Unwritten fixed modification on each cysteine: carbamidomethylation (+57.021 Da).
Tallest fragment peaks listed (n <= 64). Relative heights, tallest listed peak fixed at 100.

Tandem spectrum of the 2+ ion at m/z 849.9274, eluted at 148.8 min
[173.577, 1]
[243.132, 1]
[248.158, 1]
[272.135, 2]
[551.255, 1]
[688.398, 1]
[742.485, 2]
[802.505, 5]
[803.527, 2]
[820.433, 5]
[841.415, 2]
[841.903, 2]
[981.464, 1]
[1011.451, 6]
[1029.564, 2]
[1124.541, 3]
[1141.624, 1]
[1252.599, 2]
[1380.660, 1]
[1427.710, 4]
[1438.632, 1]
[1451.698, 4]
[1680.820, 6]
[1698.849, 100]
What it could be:
  RDPSTGPANDIQQATK: 0.90
Modified residues: none; Calculated mass: 1697.8333 Da; Precursor mass error: +4.1 ppm; Bonds covered: 6 of 15; Specificity: one end was not made by the enzyme; Residues whose order the peaks leave open: R1-D2, P3-D10, T15-K16
Interpreted peaks: 1698.849 [p], 1011.451 [b10], 1427.710 [y14], 1451.698 [b14], 1124.541 [b11], 272.135 [b2], 1252.599 [b12], 841.415 [p-NH3++], 688.398 [y6], 248.158 [y2], 1380.660 [b13]

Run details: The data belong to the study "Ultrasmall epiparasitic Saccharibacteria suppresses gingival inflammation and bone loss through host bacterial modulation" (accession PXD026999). The sample analysed here came from Schaalia odontolytica. The study asks how association with the ultrasmall epibiont Saccharibacteria (TM7) changes its host bacterium Schaalia odontolytica XH001 and its ability to induce periodontal inflammation. Cell wall proteomes of XH001 cultures with and without the TM7 epibiont (5 biological replicates each) were compared by nanoLC-MS/MS. Proteins were cut into peptides with trypsin. Data acquired on Orbitrap Fusion.